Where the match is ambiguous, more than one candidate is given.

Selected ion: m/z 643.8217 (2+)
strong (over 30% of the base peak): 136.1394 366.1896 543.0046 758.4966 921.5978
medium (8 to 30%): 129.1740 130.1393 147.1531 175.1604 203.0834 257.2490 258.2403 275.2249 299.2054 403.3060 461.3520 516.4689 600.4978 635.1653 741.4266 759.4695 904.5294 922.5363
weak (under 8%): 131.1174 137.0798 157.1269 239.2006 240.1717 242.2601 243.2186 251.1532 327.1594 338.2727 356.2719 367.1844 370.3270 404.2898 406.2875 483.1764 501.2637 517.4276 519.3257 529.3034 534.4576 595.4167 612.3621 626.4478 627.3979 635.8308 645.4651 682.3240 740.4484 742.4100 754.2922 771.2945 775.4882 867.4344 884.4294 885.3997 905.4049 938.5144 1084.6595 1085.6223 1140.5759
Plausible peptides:
1) SDYYNQLKQK: 60%
2) something else: 40%
What each peak is: y6-NH3 at 741.43, b6 at 771.29

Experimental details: Sample details: run type: standard. The method of fragmentation was HCD. Material: synthetic peptides.